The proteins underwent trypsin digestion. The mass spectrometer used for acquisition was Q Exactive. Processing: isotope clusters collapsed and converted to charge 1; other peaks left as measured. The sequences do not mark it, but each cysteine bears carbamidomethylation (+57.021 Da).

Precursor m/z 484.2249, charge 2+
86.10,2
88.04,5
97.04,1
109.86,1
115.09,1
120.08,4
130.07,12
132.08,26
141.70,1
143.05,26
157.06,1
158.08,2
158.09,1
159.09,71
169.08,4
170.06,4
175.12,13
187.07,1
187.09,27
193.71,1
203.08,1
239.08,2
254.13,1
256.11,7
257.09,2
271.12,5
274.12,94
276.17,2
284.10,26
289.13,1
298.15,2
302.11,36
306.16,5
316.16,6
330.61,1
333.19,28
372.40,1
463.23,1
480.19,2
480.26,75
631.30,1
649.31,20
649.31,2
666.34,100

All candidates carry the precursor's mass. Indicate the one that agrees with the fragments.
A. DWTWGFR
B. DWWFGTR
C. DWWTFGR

DWWFGTR, labeled B. The counts of b and y ions that match are 3 for A, 6 for B and 4 for C.

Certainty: high
Labelled peaks:
| m/z | ion |
|---|---|
| 88.04 | a(1) |
| 120.08 | Imm-F |
| 158.09 | y(1)-NH3 |
| 159.09 | Imm-W |
| 175.12 | y(1) |
| 274.12 | a(2) |
| 276.17 | y(2) |
| 284.10 | b(2)-H2O |
| 302.11 | b(2) |
| 316.16 | y(3)-NH3 |
| 333.19 | y(3) |
| 463.23 | y(4)-NH3 |
| 480.26 | y(4) |
| 649.31 | y(5)-NH3 |
| 666.34 | y(5) |